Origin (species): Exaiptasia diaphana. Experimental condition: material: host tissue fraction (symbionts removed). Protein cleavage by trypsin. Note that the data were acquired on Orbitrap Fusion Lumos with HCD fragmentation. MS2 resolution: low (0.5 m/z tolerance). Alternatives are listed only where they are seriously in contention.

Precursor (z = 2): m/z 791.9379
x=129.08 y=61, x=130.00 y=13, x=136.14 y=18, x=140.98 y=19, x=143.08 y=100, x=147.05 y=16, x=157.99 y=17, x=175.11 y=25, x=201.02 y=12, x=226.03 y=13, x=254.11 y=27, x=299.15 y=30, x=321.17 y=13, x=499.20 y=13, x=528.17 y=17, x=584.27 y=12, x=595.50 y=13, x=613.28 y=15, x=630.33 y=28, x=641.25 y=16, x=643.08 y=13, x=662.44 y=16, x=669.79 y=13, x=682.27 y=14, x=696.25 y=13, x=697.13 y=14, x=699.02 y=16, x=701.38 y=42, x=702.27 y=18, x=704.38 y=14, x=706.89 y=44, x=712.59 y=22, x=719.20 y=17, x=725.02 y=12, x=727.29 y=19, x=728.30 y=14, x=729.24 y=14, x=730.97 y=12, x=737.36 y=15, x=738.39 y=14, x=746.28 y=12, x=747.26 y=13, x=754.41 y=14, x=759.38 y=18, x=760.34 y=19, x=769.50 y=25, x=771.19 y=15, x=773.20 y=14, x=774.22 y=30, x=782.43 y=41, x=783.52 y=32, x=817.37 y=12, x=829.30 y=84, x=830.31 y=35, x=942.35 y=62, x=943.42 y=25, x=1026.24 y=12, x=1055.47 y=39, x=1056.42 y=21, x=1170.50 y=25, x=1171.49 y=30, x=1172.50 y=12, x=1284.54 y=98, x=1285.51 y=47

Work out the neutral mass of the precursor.
Evaluating 2 × (m/z − 1.00728) gives 1581.861 Da.

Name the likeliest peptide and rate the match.
(cam)-LKNDLIQANNQVR - 85%

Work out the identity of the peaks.
143.08 → a1
157.99 → y1-17
175.11 → y1
299.15 → b2
499.20 → y4-17
528.17 → b4
613.28 → a5 or y5-17
630.33 → y5
641.25 → b5
701.38 → y6
702.27 → y6 M+1
706.89 → y12^2
737.36 → b6-17
754.41 → b6
829.30 → y7
830.31 → y7 M+1
942.35 → y8
943.42 → y8 M+1
1055.47 → y9
1056.42 → y9 M+1
1170.50 → y10
1284.54 → y11
1285.51 → y11 M+1

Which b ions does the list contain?
b2, b4, b5 and b6.

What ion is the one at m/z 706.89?
The signal at m/z 706.89 corresponds to y12^2, namely the last 12 residues (KNDLIQANNQVR), charge 2+.